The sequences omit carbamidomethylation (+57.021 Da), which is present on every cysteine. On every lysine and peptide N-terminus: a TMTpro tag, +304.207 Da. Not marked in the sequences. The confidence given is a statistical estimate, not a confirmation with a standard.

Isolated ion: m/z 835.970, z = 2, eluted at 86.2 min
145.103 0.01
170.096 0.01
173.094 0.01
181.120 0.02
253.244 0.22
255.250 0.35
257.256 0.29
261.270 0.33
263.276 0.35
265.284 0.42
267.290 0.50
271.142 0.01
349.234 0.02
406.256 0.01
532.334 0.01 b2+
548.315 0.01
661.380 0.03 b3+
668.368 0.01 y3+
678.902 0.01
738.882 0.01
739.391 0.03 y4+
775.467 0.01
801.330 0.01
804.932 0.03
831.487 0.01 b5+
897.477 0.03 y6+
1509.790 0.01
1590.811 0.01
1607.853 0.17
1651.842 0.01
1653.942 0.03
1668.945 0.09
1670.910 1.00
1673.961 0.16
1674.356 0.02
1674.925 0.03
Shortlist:
1. NIELGTACGK (confidence 65%)
Precursor neutral mass: 1669.925 Da

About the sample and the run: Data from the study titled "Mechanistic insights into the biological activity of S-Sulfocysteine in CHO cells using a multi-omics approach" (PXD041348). The biological material was derived from Cricetulus griseus. Experimental condition: run type: fraction series; strain: CHO-K1 GS; material: cells; extract: tryptic peptides, high pH reversed-phase fraction; fraction: fraction 3. Proteolysis: trypsin. Note that the instrument was timsTOF Pro.